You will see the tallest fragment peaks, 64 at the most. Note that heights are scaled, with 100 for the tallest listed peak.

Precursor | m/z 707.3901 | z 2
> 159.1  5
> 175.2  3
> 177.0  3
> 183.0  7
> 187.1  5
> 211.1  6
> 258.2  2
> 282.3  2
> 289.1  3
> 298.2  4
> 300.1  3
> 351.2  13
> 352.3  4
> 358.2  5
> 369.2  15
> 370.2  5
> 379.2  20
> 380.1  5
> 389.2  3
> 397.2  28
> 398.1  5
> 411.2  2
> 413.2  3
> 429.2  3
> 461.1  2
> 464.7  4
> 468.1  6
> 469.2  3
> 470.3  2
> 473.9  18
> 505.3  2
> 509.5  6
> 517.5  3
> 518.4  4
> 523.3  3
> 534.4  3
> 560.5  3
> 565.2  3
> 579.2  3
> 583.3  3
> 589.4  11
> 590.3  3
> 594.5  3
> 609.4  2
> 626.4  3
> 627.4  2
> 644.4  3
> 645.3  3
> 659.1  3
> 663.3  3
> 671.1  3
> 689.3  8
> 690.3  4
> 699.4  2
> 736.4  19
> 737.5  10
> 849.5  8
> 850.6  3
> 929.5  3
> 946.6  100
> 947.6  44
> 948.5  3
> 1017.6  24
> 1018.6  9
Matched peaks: y1 = 175.2; y3 = 389.2; y4 = 518.4; y5 = 589.4; y6 = 736.4; y7 = 849.5; y8 = 946.6; y8(2+) = 473.9; y9 = 1017.6; b2 = 211.1; b3 = 298.2; b4 = 397.2; b5 = 468.1; b6 = 565.2; y8-NH3 = 929.5; b4-H2O = 379.2; a2 = 183.0; a4 or y6(2+) = 369.2; b4 iso1 = 398.1; y5 iso1 = 590.3; y6 iso1 = 737.5; y7 iso1 = 850.6; y8 iso1 = 947.6; y9 iso1 = 1018.6
Top hit: [-17.0265]-QVSVAPLFAETIR
Confidence in the match: 0.99
Mods: cyclisation to pyroglutamate on the N-terminus; Elemental formula: C65H104N16O19; Matched intensity: 71%; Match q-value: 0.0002

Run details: Pooled cell aggregates bead-beaten, 30 kDa filter washed, FASP with DTT/iodoacetamide and trypsin; nanoLC C18 30 min gradient, Orbitrap Fusion Lumos positive ESI data-dependent acquisition, label-free. Recorded for this sample: organism: enrichment culture (Acetobacterium wieringae and Comamonas sp.); material: cells; medium: H2/bicarbonate minimal medium; treatment: no isoprene; time: 10 days. The sample was digested using trypsin. Fragmentation: HCD; instrument: Orbitrap Fusion Lumos. The fragment scans are low resolution (about ±0.5 m/z).